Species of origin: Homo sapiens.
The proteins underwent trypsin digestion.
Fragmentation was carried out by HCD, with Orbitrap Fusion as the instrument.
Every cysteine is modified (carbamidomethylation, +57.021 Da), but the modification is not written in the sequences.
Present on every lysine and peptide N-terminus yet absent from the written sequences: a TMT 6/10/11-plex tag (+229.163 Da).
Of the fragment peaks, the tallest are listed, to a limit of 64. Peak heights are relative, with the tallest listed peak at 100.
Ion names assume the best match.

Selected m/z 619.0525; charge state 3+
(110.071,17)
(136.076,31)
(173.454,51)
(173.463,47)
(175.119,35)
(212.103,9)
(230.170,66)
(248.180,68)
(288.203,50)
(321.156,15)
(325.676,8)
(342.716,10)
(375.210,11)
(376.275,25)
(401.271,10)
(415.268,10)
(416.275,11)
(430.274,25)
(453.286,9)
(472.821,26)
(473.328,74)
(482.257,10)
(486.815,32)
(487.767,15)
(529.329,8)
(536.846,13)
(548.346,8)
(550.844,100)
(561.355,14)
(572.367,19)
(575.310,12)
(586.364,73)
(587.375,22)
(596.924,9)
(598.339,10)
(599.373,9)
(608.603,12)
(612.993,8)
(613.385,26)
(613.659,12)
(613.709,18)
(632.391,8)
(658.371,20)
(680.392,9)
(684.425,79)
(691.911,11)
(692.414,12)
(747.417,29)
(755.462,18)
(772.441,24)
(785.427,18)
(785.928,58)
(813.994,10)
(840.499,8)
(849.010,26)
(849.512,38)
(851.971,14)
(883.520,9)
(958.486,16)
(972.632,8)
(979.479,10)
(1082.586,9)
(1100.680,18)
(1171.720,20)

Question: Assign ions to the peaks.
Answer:
376.275,y1 +K
473.328,y2 +P
587.375,y3 +N
684.425,y4 +P
342.716,y4^2
755.462,y5 +A
883.520,y6 +Q
430.274,b4^2
972.632,b5 +I
486.815,b5^2
1100.680,b6 +Q
550.844,b6^2
1171.720,b7 +A
586.364,b7^2
691.911,b9^2 +PN
230.170,cleaved tag
692.414,b9^2 iso1

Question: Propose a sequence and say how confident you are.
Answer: GKSQIQAPNPK, 99%

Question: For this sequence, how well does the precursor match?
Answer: Against the calculated m/z of 619.0505, the error is +3.3 ppm.

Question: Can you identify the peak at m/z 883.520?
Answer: m/z: 883.520 | Ion: y6 | Description: the last 6 residues (QAPNPK), charge 1+

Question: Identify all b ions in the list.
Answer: b4, b5, b6, b7 and b9.